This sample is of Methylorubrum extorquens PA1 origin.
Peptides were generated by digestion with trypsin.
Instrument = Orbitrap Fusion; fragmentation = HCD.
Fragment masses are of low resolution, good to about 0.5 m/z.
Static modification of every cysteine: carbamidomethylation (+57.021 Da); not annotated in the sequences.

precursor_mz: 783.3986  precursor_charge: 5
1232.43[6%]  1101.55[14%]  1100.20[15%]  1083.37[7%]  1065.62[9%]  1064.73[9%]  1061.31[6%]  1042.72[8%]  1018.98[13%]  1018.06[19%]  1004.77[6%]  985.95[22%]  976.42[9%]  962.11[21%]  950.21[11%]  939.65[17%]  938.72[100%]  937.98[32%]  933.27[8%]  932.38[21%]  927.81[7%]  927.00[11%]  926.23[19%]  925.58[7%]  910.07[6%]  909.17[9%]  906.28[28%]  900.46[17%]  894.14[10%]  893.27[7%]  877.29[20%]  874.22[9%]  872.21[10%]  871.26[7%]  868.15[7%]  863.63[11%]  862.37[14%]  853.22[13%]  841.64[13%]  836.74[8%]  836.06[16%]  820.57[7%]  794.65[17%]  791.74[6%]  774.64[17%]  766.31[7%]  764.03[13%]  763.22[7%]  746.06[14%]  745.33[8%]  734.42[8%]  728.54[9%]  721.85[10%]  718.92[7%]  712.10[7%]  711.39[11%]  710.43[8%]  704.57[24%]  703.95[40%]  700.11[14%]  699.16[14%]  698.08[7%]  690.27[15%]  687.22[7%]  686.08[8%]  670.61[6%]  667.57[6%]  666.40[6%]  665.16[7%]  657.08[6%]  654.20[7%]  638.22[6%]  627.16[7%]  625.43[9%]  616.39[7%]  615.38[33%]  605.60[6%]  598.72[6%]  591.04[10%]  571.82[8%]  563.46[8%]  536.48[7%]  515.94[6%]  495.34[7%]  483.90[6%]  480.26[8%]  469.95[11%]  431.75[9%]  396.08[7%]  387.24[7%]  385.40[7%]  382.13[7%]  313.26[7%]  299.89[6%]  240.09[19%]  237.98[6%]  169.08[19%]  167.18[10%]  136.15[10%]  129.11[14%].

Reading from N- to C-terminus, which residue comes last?
Arginine, written R.

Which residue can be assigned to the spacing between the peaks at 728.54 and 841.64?
The distance between the peaks is 113.10, which fits the residue mass of leucine or isoleucine (L/I), 113.08.

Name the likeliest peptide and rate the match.
IEGESFQAPAAPSAGTSIAEKEAPNTEYKPLLPNQTR (firm)

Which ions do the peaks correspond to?
imm Y 136.15, y3-NH3 387.24, y8^2 469.95, y5 615.38, y5 M+1 616.39, y6-H2O or y18^3 710.43, y6-NH3 711.39, y6 728.54, y14^2 836.06, y7 841.64, b8 862.37, y8 938.72, y8 M+1 939.65, y27^3 962.11, y29^3 1018.06, y18^2 1064.73, y19^2 1100.20, b11 1101.55

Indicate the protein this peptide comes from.
PQQ-dependent aldose sugar dehydrogenase (Asd), signal peptide (yliI, A0A1P8QND1), residues 36 to 72; number of other genes with the same peptide: 2.

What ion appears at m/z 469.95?
m/z 469.95, ion y8^2, the last 8 residues (PLLPNQTR), charge 2+.